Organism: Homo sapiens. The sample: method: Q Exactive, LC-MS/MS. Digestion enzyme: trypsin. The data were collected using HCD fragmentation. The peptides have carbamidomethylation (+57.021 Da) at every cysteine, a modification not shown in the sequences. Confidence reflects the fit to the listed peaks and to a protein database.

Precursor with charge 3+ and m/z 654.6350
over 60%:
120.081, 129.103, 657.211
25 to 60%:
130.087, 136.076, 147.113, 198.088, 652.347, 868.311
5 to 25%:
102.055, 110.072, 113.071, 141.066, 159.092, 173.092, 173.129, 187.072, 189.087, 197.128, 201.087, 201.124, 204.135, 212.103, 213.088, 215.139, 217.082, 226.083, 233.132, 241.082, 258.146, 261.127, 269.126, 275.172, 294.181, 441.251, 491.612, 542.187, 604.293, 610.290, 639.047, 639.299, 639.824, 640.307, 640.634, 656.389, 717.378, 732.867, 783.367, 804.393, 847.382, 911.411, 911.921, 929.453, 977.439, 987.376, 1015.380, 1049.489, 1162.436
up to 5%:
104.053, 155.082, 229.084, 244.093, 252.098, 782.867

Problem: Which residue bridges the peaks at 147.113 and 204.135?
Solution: Observed difference: 57.022. Matching residue: glycine (G). Residue mass: 57.021.

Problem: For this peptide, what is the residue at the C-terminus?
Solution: K, that is, lysine.

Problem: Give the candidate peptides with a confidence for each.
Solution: (+43.01)-PGAENSRDYPDLAEEAGK (0.99)

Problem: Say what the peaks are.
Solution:
129.103 y1-H2O
147.113 y1
136.076 imm(Y)
198.088 b2
130.087 y1-NH3
113.071 a1
141.066 b1
102.055 imm(E)
269.126 b3
911.411 y17²⁺
847.382 y15²⁺
275.172 y3
929.453 y9
204.135 y2
258.146 y3-NH3
604.293 y6
717.378 y7
782.867 y14²⁺